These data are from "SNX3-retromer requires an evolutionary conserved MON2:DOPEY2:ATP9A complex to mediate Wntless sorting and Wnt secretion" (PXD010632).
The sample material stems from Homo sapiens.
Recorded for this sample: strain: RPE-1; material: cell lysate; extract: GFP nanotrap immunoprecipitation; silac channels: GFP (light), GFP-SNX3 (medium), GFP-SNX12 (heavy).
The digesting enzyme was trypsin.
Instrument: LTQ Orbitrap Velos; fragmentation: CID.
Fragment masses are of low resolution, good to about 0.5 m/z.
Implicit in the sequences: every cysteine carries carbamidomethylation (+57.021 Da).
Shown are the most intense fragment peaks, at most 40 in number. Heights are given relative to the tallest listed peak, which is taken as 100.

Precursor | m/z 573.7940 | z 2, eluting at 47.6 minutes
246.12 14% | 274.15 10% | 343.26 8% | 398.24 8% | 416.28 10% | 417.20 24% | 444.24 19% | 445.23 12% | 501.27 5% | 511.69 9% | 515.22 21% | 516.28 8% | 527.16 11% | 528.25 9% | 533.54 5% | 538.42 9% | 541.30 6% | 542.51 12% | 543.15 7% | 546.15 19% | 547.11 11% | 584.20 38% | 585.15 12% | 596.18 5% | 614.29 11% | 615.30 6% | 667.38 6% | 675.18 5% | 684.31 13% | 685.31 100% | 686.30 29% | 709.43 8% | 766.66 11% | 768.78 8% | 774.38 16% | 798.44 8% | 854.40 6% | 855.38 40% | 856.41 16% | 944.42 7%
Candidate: QYGITGENVR[+10.0083]
How sure: 99%
Error: +2.6 ppm
Share of listed intensity explained: 57%
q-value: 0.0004
Protein: CDK5 regulatory subunit-associated protein 3 (CDK5RAP3, Q96JB5)
Measured neutral mass: 1145.573 Da
Stretches of unproven order: Q1-Y2, N8-R10
What each peak is:
246.12 14% unassigned | 274.15 10% b2-H2O | 343.26 8% y6++ | 398.24 8% y3 | 416.28 10% unassigned | 417.20 24% unassigned | 444.24 19% b4-H2O | 445.23 12% unassigned | 501.27 5% unassigned | 511.69 9% unassigned | 515.22 21% unassigned | 516.28 8% unassigned | 527.16 11% y4 | 528.25 9% unassigned | 533.54 5% unassigned | 538.42 9% unassigned | 541.30 6% unassigned | 542.51 12% unassigned | 543.15 7% unassigned | 546.15 19% b5-NH3 | 547.11 11% unassigned | 584.20 38% y5 | 585.15 12% y5 M+1 | 596.18 5% unassigned | 614.29 11% unassigned | 615.30 6% unassigned | 667.38 6% y6-H2O | 675.18 5% unassigned | 684.31 13% unassigned | 685.31 100% y6 | 686.30 29% y6 M+1 | 709.43 8% unassigned | 766.66 11% unassigned | 768.78 8% unassigned | 774.38 16% unassigned | 798.44 8% y7 | 854.40 6% unassigned | 855.38 40% y8 | 856.41 16% y8 M+1 | 944.42 7% b9-H2O